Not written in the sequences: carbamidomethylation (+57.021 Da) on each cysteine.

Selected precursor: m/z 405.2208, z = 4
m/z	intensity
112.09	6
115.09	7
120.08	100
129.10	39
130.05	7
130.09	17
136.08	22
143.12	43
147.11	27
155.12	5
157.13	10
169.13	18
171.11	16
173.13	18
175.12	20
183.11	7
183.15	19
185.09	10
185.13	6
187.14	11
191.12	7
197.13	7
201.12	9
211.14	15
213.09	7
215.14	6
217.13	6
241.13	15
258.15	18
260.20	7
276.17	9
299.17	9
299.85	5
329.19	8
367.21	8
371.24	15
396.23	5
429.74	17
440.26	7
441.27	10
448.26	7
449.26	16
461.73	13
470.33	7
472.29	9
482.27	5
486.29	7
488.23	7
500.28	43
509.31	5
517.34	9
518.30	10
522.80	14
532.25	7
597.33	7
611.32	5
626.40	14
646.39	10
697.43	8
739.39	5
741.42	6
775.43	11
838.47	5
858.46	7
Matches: {"TRLEPVM[Oxidation]EELRTK": "99%"}
Calculated mass: 1616.8556 Da; Error: -0.9 ppm; Measured neutral mass: 1616.854 Da; Order not shown by the fragments: T1-R2, L10-T12
Fragment assignments: 112.09 (R-NH3 immonium) | 129.10 (y1-H2O+) | 130.09 (y1-NH3+) | 147.11 (y1+) | 241.13 (b2-NH3+) | 258.15 (b2+) | 299.17 (b5++) | 371.24 (b3+) | 429.74 (y7-CH4SO++) | 461.73 (y7++) | 472.29 (a4+) | 482.27 (b4-H2O+) | 500.28 (b4+) | 517.34 (y4+) | 597.33 (b5+) | 646.39 (y5+) | 775.43 (y6+) | 858.46 (y7-CH4SO+)

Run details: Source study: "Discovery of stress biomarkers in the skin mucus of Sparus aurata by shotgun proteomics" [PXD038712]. Sample from Sparus aurata. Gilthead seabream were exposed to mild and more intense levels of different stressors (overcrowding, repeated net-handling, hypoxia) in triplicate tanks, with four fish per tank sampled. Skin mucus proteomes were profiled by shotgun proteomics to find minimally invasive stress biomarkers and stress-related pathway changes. Conditions of this sample: material: skin mucus; treatment: hypoxia. Protein digestion was performed with trypsin. Tandem mass spectra were obtained on Q Exactive.